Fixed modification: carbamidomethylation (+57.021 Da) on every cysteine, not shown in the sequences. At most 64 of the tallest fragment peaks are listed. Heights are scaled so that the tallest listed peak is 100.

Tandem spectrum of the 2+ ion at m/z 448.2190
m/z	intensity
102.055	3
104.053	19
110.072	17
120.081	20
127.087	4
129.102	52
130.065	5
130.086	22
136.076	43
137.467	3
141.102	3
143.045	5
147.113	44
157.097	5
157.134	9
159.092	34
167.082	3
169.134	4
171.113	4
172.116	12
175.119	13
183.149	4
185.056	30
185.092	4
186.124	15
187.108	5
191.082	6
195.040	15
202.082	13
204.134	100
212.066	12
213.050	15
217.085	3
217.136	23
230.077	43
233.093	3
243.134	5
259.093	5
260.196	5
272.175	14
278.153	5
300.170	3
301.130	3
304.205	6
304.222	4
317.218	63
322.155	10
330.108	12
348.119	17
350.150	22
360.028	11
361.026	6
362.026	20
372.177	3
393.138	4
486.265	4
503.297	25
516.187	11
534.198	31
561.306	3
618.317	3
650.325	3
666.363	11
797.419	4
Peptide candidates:
1. DNYWLGK [very strong]
Formula: C42H58N10O12; Mass error: -0.1 ppm; Explained intensity: 60%; Bond coverage: 5 of 6; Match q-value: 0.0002; Source protein: Cytosolic non-specific dipeptidase (CNDP2, Q96KP4); Location: 195-201; Neutral mass: 894.423 Da; Specificity: one end was not made by the enzyme
Annotation:
204.134,y2
317.218,y3
129.102,y1-H2O
147.113,y1
230.077,b2
136.076,Imm-Y
159.092,Imm-W
503.297,y4
350.150,internal-YW
130.086,y1-NH3
213.050,b2-NH3
186.124,y2-H2O
272.175,internal-WL-CO
202.082,a2
212.066,b2-H2O
666.363,y5
322.155,internal-YW-CO
187.108,y2-NH3
171.113,internal-LG
393.138,b3
300.170,internal-WL

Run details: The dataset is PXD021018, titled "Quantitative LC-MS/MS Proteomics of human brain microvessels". The sample comes from Homo sapiens. Sample conditions: material: brain microvessels; extract: tryptic peptides (FASP). The peptides come from proteins digested with trypsin. MS2 spectra: HCD, acquired on Q Exactive HF.